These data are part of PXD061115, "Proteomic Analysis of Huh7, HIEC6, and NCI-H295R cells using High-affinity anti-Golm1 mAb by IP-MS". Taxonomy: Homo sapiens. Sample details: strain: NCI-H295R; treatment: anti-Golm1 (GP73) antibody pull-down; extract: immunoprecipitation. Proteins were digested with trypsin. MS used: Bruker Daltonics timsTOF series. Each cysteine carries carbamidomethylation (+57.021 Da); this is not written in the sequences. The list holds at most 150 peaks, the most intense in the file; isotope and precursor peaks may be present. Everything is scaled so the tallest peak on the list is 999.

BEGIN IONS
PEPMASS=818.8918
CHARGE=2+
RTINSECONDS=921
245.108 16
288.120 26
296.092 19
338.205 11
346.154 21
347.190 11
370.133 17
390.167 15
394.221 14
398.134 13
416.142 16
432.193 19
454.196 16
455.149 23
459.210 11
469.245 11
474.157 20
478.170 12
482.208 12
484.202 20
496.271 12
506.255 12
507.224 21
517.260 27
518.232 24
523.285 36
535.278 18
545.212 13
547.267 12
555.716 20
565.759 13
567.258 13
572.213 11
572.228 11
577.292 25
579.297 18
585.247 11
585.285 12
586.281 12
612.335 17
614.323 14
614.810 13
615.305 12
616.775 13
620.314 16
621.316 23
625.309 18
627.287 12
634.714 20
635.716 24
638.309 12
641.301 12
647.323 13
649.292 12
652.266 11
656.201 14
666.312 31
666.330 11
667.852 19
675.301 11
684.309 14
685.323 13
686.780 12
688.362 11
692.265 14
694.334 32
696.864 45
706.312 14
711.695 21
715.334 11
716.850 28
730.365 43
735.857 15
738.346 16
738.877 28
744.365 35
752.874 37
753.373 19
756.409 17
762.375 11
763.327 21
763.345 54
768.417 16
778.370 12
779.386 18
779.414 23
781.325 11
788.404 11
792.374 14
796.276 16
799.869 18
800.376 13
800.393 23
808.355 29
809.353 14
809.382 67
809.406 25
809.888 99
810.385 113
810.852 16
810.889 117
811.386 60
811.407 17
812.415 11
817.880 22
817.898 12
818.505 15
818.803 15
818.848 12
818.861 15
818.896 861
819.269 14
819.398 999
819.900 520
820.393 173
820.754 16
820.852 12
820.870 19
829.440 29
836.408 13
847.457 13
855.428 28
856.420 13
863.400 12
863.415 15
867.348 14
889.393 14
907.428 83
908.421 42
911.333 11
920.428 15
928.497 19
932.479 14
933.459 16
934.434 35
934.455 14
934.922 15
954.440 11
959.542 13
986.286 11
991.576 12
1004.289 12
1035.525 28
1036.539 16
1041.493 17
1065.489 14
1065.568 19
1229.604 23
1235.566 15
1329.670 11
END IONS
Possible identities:
* EDGNGVHVVKPGDTVN: firm
Modified residues: none
Elemental formula: C68H109N21O26
Calculated monoisotopic mass: 1635.7853 Da
Precursor error: -9.9 ppm
Matched intensity: 60%
Backbone bonds with an ion: 8 of 15
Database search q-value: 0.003
Protein match: Immunoglobulin G-binding protein A (spa, P38507)
Protein positions: 409-424
Specificity: one end was not made by the enzyme
Peak identities: 819.398 -> precursor^2+ isotope; 818.896 -> precursor^2+; 819.900 -> precursor^2+ 2nd isotope; 810.889 -> precursor-NH3^2+ isotope; 810.385 -> precursor-NH3^2+; 809.888 -> precursor-H2O^2+; 907.428 -> b9; 811.386 -> precursor-NH3^2+ 2nd isotope; 696.864 -> y14^2+; 730.365 -> y7; 752.874 -> b15^2+; 744.365 -> b15-NH3^2+; 694.334 -> b14-H2O^2+; 808.355 -> b8; 829.440 -> y8; 1035.525 -> b10; 455.149 -> b5-H2O; 928.497 -> y9; 1065.568 -> y10; 753.373 -> b15^2+ isotope; 416.142 -> b4; 692.265 -> b7-NH3; 809.353 -> b8 isotope; 398.134 -> b4-H2O; 572.228 -> b6; 688.362 -> y14-NH3^2+; 585.247 -> y6-NH3